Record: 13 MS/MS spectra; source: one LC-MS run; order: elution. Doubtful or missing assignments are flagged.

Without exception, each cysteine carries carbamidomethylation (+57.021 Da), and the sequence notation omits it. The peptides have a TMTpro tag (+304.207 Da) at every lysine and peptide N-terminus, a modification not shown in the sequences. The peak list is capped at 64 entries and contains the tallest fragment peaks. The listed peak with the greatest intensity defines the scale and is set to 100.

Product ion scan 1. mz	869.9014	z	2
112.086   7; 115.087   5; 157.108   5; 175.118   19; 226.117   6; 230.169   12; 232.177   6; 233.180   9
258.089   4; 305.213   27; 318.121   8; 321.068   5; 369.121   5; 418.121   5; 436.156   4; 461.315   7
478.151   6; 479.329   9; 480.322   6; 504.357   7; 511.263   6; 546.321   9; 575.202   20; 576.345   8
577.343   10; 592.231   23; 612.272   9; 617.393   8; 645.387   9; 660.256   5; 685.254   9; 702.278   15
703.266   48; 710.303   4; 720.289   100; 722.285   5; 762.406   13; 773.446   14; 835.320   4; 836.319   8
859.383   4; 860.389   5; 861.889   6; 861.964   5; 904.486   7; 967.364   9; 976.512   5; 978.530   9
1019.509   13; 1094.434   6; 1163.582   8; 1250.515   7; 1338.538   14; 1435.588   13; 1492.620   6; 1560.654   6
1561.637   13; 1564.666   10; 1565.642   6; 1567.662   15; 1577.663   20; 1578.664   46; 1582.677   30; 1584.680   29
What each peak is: 175.118 = y1 +R, 592.231 = y4 +PCC, 720.289 = y5 +Q, 835.320 = y6 +D, 1250.515 = y10, 546.321 = b3 +PSG, 645.387 = b4 +V, 773.446 = b5 +Q, 904.486 = b6 +M, 1019.509 = b7 +D, 1564.666 = b11, 157.108 = y1-H2O, 318.121 = y2-NH3, 478.151 = y3-NH3, 575.202 = y4-NH3, 703.266 = y5-NH3, 617.393 = a4, 418.121 = int(PCC), 112.086 = immonium R-NH3, 305.213 = whole tag
Best hit: PSGVQMDQPCCR, probable
Theoretical neutral mass: 1737.7921 Da
Explained intensity: 45%
Cleavages seen: 8 of 11

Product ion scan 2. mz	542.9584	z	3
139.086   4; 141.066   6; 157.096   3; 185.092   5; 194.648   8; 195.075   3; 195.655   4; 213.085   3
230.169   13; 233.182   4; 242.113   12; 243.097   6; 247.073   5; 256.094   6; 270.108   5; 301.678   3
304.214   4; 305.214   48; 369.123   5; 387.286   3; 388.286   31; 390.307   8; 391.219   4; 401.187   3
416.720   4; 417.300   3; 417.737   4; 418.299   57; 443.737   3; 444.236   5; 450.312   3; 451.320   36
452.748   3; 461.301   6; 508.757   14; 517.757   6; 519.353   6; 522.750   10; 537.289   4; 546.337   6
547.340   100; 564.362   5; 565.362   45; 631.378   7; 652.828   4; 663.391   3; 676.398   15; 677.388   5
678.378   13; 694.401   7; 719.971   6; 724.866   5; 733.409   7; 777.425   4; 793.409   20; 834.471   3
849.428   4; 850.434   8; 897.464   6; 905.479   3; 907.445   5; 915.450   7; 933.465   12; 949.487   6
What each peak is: 451.320 = y1 +K, 565.362 = y2 +N, 694.401 = y3 +E, 834.471 = y5 +GT(-h2o), 417.737 = y5++, 949.487 = y6 +D, 418.299 = b1 +I, 547.340 = b2 +E, 678.378 = b3 +M, 793.409 = b4 +D, 850.434 = b5 +G, 933.465 = b6 +T(-h2o), 676.398 = y3-H2O, 677.388 = y3-NH3, 915.450 = b6-H2O, 390.307 = a1, 519.353 = a2, 537.289 = precursor-NH3+++, 141.066 = int(GT(-h2o)), 185.092 = int(T(-h2o)E-CO), 195.075 = int(T(-h2o)E-H2O), 213.085 = int(T(-h2o)E), 247.073 = int(MD), 256.094 = int(DGT(-h2o)), 270.108 = int(GT(-h2o)E), 305.214 = whole tag
Best hit: IEMDGT(-h2o)ENK, probable
Theoretical neutral mass: 1625.8580 Da
Explained intensity: 66%
Cleavages seen: 8 of 8

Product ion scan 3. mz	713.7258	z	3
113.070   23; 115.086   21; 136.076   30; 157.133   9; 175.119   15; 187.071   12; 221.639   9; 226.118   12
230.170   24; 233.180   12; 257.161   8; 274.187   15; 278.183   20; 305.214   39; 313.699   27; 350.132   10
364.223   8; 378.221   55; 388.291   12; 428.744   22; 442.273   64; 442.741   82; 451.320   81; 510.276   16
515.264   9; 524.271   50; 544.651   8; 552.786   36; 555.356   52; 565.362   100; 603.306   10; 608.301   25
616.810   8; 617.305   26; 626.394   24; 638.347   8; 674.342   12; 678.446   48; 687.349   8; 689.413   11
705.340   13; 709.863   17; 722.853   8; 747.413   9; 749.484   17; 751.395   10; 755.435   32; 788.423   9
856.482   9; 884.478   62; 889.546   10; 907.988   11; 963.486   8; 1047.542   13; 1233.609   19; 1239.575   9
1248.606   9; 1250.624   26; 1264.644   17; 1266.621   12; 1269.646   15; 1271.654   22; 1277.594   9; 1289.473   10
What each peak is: 451.320 = y1 +K, 565.362 = y2 +N, 678.446 = y3 +I, 749.484 = y4 +A, 442.273 = b1 +H, 221.639 = b1++, 555.356 = b2 +L, 278.183 = b2++, 626.394 = b3 +A, 313.699 = b3++, 755.435 = b4 +E, 378.221 = b4++, 884.478 = b5 +E, 442.741 = b5++, 1047.542 = b6 +Y, 524.271 = b6++, 552.786 = b7++ +G, 1233.609 = b8 +E, 617.305 = b8++, 515.264 = b6-H2O++, 608.301 = b8-H2O++, 856.482 = a5, 187.071 = int(GE), 350.132 = int(EYG), 136.076 = immonium Y, 305.214 = whole tag
Best hit: HLAEEYGERAINK with an M+1 precursor, favoured; or HLAEEYGERAIN(deam)K, outside chance

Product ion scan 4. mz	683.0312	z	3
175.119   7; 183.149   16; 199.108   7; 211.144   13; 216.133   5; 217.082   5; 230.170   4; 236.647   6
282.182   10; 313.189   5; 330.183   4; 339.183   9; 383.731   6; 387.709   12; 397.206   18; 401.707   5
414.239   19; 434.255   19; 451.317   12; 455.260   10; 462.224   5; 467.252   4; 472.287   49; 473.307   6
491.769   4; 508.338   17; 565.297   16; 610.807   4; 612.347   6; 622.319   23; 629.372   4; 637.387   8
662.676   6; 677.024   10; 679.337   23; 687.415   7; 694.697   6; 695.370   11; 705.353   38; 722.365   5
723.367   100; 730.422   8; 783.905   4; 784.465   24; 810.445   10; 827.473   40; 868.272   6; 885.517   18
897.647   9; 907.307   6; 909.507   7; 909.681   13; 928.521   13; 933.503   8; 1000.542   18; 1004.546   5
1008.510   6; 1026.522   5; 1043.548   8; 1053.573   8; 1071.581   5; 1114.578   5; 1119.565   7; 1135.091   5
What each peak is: 175.119 = y1 +R, 472.287 = y4 +PVT, 236.647 = y4++, 629.372 = y5 +R(cit), 730.422 = y6 +T, 827.473 = y7 +P, 414.239 = y7++, 928.521 = y8 +T, 1043.548 = y9 +D, 1114.578 = y10 +A, 434.255 = b1 +E, 565.297 = b2 +M, 622.319 = b3 +G, 723.367 = b4 +T, 933.503 = b6 +PL, 1004.546 = b7 +A, 1119.565 = b8 +D, 455.260 = y4-NH3, 612.347 = y5-NH3, 810.445 = y7-NH3, 1026.522 = y9-NH3, 705.353 = b4-H2O, 695.370 = a4, 677.024 = precursor-H2O+++, 183.149 = int(PL-CO), 199.108 = int(TP), 211.144 = int(PL), 217.082 = int(DT), 282.182 = int(PLA), 397.206 = int(PLAD)
Best hit: EMGTPLADTPTR(cit)PVTR, probable
Theoretical neutral mass: 2046.0740 Da
Explained intensity: 63%
Cleavages seen: 12 of 15

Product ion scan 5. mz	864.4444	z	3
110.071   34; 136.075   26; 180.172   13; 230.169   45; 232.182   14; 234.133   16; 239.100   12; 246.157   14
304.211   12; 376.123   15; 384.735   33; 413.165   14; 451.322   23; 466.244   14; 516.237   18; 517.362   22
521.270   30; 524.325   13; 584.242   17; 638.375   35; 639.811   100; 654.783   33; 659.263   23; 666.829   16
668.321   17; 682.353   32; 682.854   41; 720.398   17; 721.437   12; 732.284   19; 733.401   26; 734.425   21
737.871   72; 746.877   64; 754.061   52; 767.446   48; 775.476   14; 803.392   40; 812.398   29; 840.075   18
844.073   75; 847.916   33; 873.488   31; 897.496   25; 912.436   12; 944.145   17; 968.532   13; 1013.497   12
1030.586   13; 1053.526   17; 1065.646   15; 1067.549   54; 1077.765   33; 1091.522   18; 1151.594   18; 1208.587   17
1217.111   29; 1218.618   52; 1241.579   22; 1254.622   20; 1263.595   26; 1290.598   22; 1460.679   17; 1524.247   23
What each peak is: 451.322 = y1 +K, 384.735 = y4++ +GPY, 897.496 = y5 +E, 968.532 = y6 +A, 720.398 = b4, 639.811 = b9++, 746.877 = b11++ +LT, 812.398 = b12++ +M, 847.916 = b13++ +A, 912.436 = b14++ +E, 737.871 = b11-H2O++, 803.392 = b12-H2O++, 136.075 = immonium Y
Best hit: SGRDENSVELTMAEGPYK, favoured

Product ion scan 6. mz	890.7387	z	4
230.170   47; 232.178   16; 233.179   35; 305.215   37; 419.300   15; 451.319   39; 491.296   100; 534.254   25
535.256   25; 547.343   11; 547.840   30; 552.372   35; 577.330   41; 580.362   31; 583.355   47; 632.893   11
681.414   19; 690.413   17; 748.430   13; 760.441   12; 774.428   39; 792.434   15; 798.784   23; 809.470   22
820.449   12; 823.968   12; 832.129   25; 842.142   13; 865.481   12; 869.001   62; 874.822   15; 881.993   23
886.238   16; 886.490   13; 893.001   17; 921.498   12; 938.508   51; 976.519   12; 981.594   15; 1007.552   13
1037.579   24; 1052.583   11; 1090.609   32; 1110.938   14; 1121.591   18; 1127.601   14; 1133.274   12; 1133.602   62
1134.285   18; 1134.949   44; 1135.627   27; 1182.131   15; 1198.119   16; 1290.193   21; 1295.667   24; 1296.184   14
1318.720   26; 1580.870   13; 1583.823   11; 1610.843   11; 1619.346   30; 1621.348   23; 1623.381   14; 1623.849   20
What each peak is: 451.319 = y1 +K, 552.372 = y2 +T, 681.414 = y3 +E, 809.470 = y4 +Q, 938.508 = y5 +E, 1037.579 = y6 +V, 1295.667 = y8 +EE, 893.001 = y10++ +GK, 1198.119 = y16++, 1290.193 = y18++ +IA, 981.594 = b3 +KED, 491.296 = b3++, 547.840 = b4++ +I, 583.355 = b5++ +A, 632.893 = b6++ +V, 774.428 = b9++ +N(-nh3)GE, 823.968 = b10++ +V, 798.784 = b14+++, 874.822 = b16+++ +EV, 792.434 = y4-NH3, 921.498 = y5-NH3, 886.238 = precursor-H2O++++, 886.490 = precursor-NH3++++, 305.215 = whole tag
Best hit: KEDIAVN(-nh3)GEVEGKEEVEQETK, favoured

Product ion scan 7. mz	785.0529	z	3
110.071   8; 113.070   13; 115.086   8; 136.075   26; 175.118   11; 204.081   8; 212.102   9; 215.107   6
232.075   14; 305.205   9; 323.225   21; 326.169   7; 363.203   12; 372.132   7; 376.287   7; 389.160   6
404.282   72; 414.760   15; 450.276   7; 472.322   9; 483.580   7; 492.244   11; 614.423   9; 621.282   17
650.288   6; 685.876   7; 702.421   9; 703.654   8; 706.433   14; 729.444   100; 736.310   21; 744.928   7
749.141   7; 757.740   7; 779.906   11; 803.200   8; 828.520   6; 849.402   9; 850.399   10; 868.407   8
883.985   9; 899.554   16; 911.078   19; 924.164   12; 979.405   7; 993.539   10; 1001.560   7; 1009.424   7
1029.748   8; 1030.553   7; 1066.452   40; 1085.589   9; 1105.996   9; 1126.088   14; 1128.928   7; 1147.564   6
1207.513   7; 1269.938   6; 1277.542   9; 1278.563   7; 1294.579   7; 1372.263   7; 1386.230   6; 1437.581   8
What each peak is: 175.118 = y1 +R, 363.203 = y3 +TS, 492.244 = y4 +E, 621.282 = y5 +E, 736.310 = y6 +D, 849.402 = y7 +L, 1009.424 = y8 +C, 1066.452 = y9 +G, 404.282 = b1 +V, 614.423 = b3 +PL, 729.444 = b4 +D, 828.520 = b5 +V, 899.554 = b6 +A, 376.287 = a1, 204.081 = int(AC-CO), 232.075 = int(AC), 326.169 = int(PLD), 850.399 = y7 M+1
Best hit: VPLDVACARGCLDEETSR with an M+1 precursor, probable
Theoretical neutral mass: 2351.1534 Da
Explained intensity: 47%
Cleavages seen: 13 of 17

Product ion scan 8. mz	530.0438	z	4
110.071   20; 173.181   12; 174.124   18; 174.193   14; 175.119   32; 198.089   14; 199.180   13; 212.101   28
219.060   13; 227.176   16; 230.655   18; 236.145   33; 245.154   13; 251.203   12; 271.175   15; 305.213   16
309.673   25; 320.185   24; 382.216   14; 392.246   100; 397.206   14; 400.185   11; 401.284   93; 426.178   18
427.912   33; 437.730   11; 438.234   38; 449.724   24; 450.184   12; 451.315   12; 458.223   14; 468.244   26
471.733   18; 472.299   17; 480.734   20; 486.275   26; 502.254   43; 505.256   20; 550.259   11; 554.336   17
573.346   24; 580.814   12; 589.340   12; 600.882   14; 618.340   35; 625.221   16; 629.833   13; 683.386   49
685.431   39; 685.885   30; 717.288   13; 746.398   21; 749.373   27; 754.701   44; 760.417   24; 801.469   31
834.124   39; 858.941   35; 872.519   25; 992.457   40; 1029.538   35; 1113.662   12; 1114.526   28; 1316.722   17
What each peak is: 175.119 = y1 +R, 401.284 = y3 +II, 685.431 = y6 +GNL, 1113.662 = y10, 685.885 = y12++ +QE, 392.246 = b1 +S, 618.340 = b3 +PE, 746.398 = b4 +Q, 271.175 = y2-NH3, 400.185 = int(LDGN), 458.223 = int(QETV), 305.213 = whole tag
Best hit: SPEQQETVLDGNLIIR with an M+1 precursor, secure
Theoretical neutral mass: 2115.1496 Da
Explained intensity: 27%
Cleavages seen: 7 of 15

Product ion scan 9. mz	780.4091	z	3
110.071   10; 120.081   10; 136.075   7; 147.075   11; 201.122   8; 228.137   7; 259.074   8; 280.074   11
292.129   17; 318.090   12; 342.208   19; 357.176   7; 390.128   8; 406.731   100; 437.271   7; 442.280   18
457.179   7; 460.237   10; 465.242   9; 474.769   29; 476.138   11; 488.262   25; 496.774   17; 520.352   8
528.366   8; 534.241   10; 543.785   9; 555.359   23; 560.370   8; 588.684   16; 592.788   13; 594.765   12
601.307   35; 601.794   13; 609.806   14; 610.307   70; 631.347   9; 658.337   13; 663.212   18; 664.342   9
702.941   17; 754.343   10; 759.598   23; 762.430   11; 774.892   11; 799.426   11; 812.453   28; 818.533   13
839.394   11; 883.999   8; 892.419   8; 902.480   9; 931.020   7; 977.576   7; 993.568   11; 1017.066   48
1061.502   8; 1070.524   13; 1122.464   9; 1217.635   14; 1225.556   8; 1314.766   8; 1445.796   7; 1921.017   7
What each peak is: no assignments
Best hit: not identified

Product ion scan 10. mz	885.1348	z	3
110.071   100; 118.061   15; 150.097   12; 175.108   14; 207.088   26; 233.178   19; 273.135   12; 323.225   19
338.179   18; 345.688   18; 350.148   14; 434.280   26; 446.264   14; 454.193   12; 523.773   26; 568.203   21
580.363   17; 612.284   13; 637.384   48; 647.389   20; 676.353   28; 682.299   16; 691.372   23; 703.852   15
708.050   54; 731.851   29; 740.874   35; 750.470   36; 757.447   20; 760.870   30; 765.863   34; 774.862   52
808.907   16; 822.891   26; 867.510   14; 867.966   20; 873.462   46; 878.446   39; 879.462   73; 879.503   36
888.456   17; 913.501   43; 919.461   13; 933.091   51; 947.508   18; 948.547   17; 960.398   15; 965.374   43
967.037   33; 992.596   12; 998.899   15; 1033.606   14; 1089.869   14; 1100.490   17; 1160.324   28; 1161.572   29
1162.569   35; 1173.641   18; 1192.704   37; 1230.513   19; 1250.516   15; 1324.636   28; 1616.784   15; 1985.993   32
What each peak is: 580.363 = y2 +EK, 637.384 = y3 +G, 750.470 = y4 +L, 879.503 = y5 +E, 992.596 = y6 +L, 1192.704 = y8 +SL, 867.966 = y12++, 919.461 = b5, 1161.572 = b7 +NQ, 1324.636 = b8 +Y, 774.862 = b10++ +HS, 765.863 = b10-H2O++, 822.891 = b11-NH3++, 879.462 = precursor-NH3+++, 110.071 = immonium H, 1162.569 = b7 M+1
Best hit: Q(deam)EQIDNQYHSLLELGEK, favoured; or QEQ(deam)IDNQYHSLLELGEK, outside chance

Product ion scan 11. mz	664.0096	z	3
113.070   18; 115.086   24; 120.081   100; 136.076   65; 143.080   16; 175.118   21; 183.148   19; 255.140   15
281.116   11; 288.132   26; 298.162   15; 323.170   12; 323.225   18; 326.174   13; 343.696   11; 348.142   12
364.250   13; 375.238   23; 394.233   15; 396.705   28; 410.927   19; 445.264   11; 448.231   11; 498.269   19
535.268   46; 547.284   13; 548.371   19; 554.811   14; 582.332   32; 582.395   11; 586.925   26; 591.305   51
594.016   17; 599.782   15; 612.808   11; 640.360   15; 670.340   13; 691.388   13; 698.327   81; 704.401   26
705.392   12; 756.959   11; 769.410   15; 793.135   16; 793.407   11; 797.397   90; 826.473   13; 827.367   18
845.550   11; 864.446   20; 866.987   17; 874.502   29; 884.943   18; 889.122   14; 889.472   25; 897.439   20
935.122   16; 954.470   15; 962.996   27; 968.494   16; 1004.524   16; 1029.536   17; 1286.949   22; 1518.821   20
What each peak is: 175.118 = y1 +R, 375.238 = y3 +VT, 591.305 = y5 +TD, 704.401 = y6 +I, 535.268 = b2 +DD, 698.327 = b3 +Y, 797.397 = b4 +V, 343.696 = y6-H2O++, 1029.536 = y9-NH3, 599.782 = b7-NH3++, 670.340 = a3, 120.081 = immonium F, 136.076 = immonium Y
Best hit: DDYVFRN(deam)AITDVTR, probable
Theoretical neutral mass: 1989.0128 Da
Explained intensity: 39%
Cleavages seen: 7 of 13

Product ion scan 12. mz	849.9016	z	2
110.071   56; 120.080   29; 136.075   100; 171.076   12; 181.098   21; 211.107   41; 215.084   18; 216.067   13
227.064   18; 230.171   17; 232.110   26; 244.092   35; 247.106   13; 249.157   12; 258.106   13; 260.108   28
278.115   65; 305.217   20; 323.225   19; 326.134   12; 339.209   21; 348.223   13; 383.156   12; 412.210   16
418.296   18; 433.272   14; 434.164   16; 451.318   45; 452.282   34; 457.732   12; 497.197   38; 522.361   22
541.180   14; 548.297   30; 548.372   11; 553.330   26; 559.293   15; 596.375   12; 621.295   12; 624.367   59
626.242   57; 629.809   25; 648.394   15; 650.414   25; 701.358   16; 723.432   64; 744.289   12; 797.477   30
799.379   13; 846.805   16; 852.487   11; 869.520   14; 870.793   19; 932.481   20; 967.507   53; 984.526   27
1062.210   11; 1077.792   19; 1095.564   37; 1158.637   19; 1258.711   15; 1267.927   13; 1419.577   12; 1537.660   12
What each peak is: 278.115 = y2 +CV, 452.282 = b1 +F, 553.330 = b2 +T, 624.367 = b3 +A, 723.432 = b4 +V, 852.487 = b5 +E, 967.507 = b6 +D, 1095.564 = b7 +Q, 260.108 = y2-H2O, 596.375 = a3, 120.080 = immonium F, 136.075 = immonium Y
Best hit: FTAVEDQYYCV, secure
Theoretical neutral mass: 1697.7932 Da
Explained intensity: 33%
Cleavages seen: 8 of 10

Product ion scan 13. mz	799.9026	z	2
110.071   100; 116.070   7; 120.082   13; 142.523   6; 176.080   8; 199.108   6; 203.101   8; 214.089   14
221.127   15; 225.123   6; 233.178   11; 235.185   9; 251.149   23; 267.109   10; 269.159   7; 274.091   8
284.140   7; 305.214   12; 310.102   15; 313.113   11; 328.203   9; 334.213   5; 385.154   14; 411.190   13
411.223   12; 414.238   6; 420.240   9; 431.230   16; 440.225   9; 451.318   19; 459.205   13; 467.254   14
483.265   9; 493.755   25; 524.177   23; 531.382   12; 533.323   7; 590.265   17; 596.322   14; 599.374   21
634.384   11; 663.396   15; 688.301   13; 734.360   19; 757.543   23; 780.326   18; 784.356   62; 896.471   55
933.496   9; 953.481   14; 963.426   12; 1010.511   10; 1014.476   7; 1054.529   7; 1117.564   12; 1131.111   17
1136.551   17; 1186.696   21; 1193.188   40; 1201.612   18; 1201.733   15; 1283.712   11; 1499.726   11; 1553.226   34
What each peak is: 269.159 = y2 +HL, 420.240 = b1 +D, 533.323 = b2 +L, 634.384 = b3 +T, 896.471 = b5 +FD, 953.481 = b6 +G, 1054.529 = b7 +T, 1201.612 = b8 +F, 734.360 = b10++ +EH, 251.149 = y2-H2O, 110.071 = immonium H, 120.082 = immonium F, 305.214 = whole tag
Best hit: DLTFDGTFEHL, secure
Theoretical neutral mass: 1597.7949 Da
Explained intensity: 29%
Cleavages seen: 9 of 10

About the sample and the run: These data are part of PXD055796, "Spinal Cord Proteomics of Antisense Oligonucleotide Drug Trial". The biological material was derived from Homo sapiens. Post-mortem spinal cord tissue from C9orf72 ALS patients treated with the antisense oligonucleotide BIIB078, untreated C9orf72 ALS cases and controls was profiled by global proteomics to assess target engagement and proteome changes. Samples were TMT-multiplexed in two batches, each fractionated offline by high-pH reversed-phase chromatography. Sample details: run type: fraction series; material: spinal cord tissue; extract: high-pH reversed-phase peptide fraction; fraction: 60. Digestion of the proteins employed trypsin. The instrument was Orbitrap Astral, and the fragmentation method was HCD.